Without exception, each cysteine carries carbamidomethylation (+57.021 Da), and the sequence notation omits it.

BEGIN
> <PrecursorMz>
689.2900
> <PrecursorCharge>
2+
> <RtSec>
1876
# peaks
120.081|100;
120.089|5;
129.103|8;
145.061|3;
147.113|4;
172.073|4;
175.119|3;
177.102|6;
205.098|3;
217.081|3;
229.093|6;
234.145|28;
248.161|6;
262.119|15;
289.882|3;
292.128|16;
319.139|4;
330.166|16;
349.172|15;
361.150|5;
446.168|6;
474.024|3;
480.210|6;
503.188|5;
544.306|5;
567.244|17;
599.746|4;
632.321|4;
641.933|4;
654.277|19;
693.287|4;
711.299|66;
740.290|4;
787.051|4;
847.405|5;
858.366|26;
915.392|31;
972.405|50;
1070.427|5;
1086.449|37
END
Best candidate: SGFNGGFGSSMDSK
Chance of being right: 0.99
Modified residues: none
Precursor mass error: -0.9 ppm
Backbone bonds with an ion: 12 of 13
From protein: TAR DNA-binding protein 43 (TARDBP, Q13148)
Location: 395-408
Organism: Homo sapiens
Precursor neutral mass: 1376.565 Da
Stretches of unproven order: S1-G2
Marked peaks: 147.113 -> y1, 234.145 -> y2, 349.172 -> y3, 480.210 -> y4, 567.244 -> y5, 654.277 -> y6, 711.299 -> y7, 858.366 -> y8, 915.392 -> y9, 972.405 -> y10, 1086.449 -> y11, 145.061 -> b2, 292.128 -> b3, 129.103 -> y1-H2O, 693.287 -> y7-H2O, 446.168 -> b5-NH3, 503.188 -> b6-NH3, 172.073 -> internal NG, 177.102 -> internal GF-CO, 205.098 -> internal GF, 229.093 -> internal NGG, 262.119 -> internal FN, 319.139 -> internal GFN, 120.081 -> immonium F

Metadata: The sample is from Homo sapiens. Precursors were fragmented using HCD.